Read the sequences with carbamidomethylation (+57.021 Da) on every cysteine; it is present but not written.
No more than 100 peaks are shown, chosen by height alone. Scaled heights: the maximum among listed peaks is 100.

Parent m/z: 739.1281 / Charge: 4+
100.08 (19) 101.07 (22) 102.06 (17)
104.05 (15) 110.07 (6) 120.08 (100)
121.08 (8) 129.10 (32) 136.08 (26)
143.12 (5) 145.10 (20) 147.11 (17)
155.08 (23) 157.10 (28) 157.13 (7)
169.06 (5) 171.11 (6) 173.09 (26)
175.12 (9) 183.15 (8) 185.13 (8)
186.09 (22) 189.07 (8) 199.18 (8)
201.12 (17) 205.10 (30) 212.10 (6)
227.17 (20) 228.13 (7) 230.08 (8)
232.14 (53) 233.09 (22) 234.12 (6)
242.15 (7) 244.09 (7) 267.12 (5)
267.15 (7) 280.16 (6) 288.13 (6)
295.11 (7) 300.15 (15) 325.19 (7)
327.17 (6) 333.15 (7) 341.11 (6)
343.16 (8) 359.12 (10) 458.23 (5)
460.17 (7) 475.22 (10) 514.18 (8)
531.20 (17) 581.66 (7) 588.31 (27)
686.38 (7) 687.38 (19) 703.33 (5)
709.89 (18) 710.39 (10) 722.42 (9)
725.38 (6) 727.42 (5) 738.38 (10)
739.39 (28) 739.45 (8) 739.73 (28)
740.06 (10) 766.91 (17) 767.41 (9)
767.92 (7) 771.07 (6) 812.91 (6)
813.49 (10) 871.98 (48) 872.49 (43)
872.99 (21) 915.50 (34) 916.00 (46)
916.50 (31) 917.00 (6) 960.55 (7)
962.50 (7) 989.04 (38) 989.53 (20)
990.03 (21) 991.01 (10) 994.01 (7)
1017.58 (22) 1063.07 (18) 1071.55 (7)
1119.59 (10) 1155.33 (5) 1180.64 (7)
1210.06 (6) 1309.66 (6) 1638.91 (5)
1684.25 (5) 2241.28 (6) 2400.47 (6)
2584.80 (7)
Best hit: ATENDIANFFSPLNPIRVHIDIGADGR as its M+1 isotope, good
Modified residues: none | Formula: C130H202N38O41 | Monoisotopic mass: 2951.4890 Da | Share of listed intensity explained: 51% | Protein's organism: Homo sapiens | Neutral mass: 2952.483 Da (M+1 peak) | Residues the ladder does not order: A1-T2, E3-D5, I6-A7, N8-F9, P12-L13, P15-I20, G23-D25
What each peak is:
120.08  imm(F)
232.14  y2
871.98  y16^2
916.00  y17^2 13C
872.49  y16^2 13C
989.04  y18^2
915.50  y17^2
916.50  y17^2 13C2
588.31  y6
173.09  b2
155.08  b2-H2O
872.99  y16^2 13C2
145.10  a2
709.89  y13^2
531.20  b5
766.91  y14^2
102.06  imm(E)
300.15  internal DIA
1119.59  y20^2
710.39  y13^2 13C
475.22  y5
359.12  internal END
175.12  y1
767.41  y14^2 13C
121.08  imm(F) 13C
514.18  b5-NH3
343.16  y7-H2O^2
333.15  internal ANF
325.19  internal PLN
767.92  y14^2 13C2
460.17  internal TEND
242.15  internal IGA
244.09  internal GAD
581.66  y16^3
341.11  internal END-H2O
110.07  imm(H)
917.00  y17^2 13C3
703.33  y7

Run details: The sample under study is from Homo sapiens. The sample: method: strong cation exchange fractionation; extract: strong cation exchange peptide fraction; fraction: SCX fraction X. Enzyme: trypsin. The peptide ions were fragmented by HCD.